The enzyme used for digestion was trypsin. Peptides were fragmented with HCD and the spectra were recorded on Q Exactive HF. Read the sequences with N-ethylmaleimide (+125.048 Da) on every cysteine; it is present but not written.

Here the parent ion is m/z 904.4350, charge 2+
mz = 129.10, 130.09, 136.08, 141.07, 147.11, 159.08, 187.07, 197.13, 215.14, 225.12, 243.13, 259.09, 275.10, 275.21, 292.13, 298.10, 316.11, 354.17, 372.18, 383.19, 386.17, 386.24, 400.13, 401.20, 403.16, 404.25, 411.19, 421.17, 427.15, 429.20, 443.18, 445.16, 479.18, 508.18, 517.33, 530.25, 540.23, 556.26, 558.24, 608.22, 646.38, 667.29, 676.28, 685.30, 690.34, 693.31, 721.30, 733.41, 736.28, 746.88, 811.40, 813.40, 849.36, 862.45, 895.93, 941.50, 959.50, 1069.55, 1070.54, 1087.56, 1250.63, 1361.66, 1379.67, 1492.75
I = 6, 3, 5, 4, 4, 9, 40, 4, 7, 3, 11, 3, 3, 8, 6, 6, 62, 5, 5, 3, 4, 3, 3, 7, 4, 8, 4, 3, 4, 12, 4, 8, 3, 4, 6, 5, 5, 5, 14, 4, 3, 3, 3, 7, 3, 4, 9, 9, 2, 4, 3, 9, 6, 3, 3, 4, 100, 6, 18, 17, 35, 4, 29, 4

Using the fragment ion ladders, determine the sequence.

The precursor ion at m/z 904.4350 carries charge 2+, so its neutral mass is 1806.855 Da.

y ions, from the C-terminus, starting at water plus a proton (19.018):
y1 147.11: +128.09 = K
y2 275.21: +128.10 = K
y3 404.25: +129.04 = E
y4 517.33: +113.08 = L/I
y5 646.38: +129.05 = E
y6 733.41: +87.03 = S
y7 862.45: +129.04 = E
y8 959.50: +97.05 = P
y9 1087.56: +128.06 = Q
y10 1250.63: +163.07 = Y
y11 1379.67: +129.04 = E
y12 1492.75: +113.08 = L/I
Taking the last y ion from MH+ leaves 315.11 = a gap consistent with E + W

With a proton (1.007) as the starting point, the b ladder from the N-terminus reads:
b(n) 187.07: +186.06 = a gap consistent with W, or A + D, or E + G
b(n) 316.11: +129.04 = E
b(n) 429.20: +113.09 = L/I
b(n) 558.24: +129.04 = E
b(n) 721.30: +163.06 = Y
b(n) 849.36: +128.06 = Q

Partial sequence: [gap 186.06]ELEYQPESELEKK. Leu and Ile weigh the same, so both are written L.

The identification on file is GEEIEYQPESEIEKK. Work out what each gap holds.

186.06 = GE (calculated 186.064)
Its calculated mass is 1806.852 Da, and the precursor gives 1806.855.

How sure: very high, 99%
Annotated peaks: 129.10 y1-H2O+, 130.09 y1-NH3+, 136.08 immonium Y, 147.11 y1+, 159.08 a2+, 187.07 b2+, 215.14 int EI-CO, 225.12 int EI-H2O, 243.13 int EI, 259.09 int EE, 275.21 y2+, 292.13 int YQ, 298.10 b3-H2O+, 316.11 b3+, 354.17 int EEI-H2O, 372.18 int EEI, 386.24 y3-H2O+, 401.20 a4+, 403.16 int EYQ-H2O, 404.25 y3+, 411.19 b4-H2O+, 421.17 int EYQ, 429.20 b4+, 443.18 int PESE, 517.33 y4+, 530.25 a5+, 540.23 b5-H2O+, 556.26 int PESEI, 558.24 b5+, 646.38 y5+, 685.30 int PESEIE, 690.34 y11++, 693.31 a6+, 721.30 b6+, 733.41 y6+, 746.88 y12++, 811.40 y13++, 849.36 b7+, 862.45 y7+, 941.50 y8-H2O+, 959.50 y8+, 1069.55 y9-H2O+, 1070.54 y9-NH3+, 1087.56 y9+, 1250.63 y10+, 1361.66 y11-H2O+, 1379.67 y11+, 1492.75 y12+